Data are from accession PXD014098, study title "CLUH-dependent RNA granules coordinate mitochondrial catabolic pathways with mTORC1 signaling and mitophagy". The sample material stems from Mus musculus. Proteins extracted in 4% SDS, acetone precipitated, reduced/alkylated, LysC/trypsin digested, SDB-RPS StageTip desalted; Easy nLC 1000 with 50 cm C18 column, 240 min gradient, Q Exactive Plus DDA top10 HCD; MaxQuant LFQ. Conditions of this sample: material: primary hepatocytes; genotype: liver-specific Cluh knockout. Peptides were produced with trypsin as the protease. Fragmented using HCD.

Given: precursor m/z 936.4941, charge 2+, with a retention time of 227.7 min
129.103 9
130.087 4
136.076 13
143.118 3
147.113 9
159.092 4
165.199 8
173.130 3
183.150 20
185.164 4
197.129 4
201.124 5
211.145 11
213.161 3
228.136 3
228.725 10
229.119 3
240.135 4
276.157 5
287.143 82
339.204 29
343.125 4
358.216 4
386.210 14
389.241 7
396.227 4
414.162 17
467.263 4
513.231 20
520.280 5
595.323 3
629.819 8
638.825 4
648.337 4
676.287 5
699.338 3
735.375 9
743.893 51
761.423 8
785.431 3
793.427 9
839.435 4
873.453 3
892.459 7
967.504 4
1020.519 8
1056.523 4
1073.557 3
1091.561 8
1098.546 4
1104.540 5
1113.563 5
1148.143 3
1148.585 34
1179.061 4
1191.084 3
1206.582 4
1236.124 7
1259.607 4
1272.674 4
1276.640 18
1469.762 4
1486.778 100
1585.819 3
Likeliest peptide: (ac)-MIVPLQGAQMLQMLEK (very high, 99%)
Mods: acetylation on the N-terminus; Calculated monoisotopic mass: 1870.9719 Da; Intensity explained: 75%; Bonds covered: 13 of 15; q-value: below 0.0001
Peak identities: y1 = 147.11, y2 = 276.16, y3 = 389.24, y4 = 520.28, y5 = 648.34, y6 = 761.42, y7 = 892.46, y8 = 1020.52, y9 = 1091.56, y10 = 1148.59, y11 = 1276.64, y11^2 = 638.83, y13 = 1486.78, y13^2 = 743.89, y14^2 = 793.43, b2 = 287.14, b3 = 386.21, y1-H2O = 129.10, y1-NH3 = 130.09, y9-H2O = 1073.56, y11-NH3 = 1259.61, y11-H2O^2 = 629.82, y13-NH3 = 1469.76, y13-NH3^2 = 735.38, a3 = 358.22, int PL-CO = 183.15, int IV-CO = 185.16, int VP = 197.13, int PL = 211.15, int IV = 213.16, int PLQ = 339.20, int PLQG = 396.23, int PLQGA = 467.26, int PLQGAQ = 595.32